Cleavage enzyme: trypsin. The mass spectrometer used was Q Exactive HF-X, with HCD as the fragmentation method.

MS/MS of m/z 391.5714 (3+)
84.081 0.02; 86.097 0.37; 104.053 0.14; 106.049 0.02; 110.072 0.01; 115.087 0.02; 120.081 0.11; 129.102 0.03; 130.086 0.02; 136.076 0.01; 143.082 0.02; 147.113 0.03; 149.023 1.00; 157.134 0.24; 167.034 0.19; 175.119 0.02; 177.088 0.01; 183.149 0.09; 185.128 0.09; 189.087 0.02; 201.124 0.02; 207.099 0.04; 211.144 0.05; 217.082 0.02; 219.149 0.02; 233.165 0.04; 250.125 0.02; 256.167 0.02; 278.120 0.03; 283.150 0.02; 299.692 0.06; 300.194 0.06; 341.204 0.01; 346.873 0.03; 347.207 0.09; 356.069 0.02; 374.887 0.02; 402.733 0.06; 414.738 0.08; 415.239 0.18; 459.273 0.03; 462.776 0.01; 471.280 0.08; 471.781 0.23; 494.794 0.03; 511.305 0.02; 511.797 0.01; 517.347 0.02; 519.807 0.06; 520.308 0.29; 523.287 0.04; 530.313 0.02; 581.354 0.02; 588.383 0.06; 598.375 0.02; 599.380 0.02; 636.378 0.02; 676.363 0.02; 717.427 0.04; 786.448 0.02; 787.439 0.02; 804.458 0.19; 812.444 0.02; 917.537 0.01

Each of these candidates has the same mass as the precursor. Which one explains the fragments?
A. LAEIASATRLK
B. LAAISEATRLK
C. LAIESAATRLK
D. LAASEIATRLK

B, i.e. LAAISEATRLK.

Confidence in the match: very high
Identified fragments:
- immonium K-NH3, 84.081
- immonium L/I, 86.097
- y1-H2O, 129.102
- y1-NH3, 130.086
- y1, 147.113
- a2, 157.134
- b2, 185.128
- b3, 256.167
- y7++, 402.733
- y8++, 459.273
- y9++, 494.794
- y4, 517.347
- y10++, 530.313
- y5, 588.383
- y6, 717.427
- y7-H2O, 786.448
- y7-NH3, 787.439
- y7, 804.458
- y8, 917.537